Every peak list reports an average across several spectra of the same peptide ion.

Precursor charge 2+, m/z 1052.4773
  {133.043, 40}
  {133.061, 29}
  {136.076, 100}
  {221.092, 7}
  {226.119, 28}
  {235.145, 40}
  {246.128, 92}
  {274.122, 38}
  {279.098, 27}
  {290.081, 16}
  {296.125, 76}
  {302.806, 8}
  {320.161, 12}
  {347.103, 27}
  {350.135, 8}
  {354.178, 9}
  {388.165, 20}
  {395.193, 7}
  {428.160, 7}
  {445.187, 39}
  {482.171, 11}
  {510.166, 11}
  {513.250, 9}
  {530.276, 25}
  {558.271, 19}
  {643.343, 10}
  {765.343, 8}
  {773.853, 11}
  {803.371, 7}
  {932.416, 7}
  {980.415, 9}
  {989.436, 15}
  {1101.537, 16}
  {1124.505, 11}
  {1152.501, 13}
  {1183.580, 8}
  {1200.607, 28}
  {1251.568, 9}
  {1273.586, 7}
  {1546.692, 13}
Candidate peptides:
  C[Carbamidomethyl]INGITANKEVC[Carbamidomethyl]EGYVYN, probability 99%
PTMs: carbamidomethylation on C1 and carbamidomethylation on C12; Chemical formula: C89H138N24O31S2; Calculated monoisotopic mass: 2102.9401 Da; Protein: Aspartate ammonia-lyase (aspA, P0AC38); Order not fixed by the main ion series: C1-I2, T6-E10, C12-G14
Labelled peaks: 133.06 y1, 296.13 y2, 395.19 y3, 274.12 b2, 388.17 b3, 445.19 b4, 558.27 b5, 1101.54 b10, 1200.61 b11, 1546.69 b14, 773.85 b14++, 279.10 y2-NH3, 428.16 b4-NH3, 1183.58 b11-NH3, 765.34 b14-NH3++, 133.04 a1, 246.13 a2, 530.28 a5, 221.09 int GY, 290.08 int C[Carbamidomethyl]E, 320.16 int GYV, 347.10 int C[Carbamidomethyl]EG, 350.14 int EGY, 510.17 int C[Carbamidomethyl]EGY, 136.08 imm. Y

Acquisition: Taxon: Escherichia coli. Spectra were acquired by HCD fragmentation.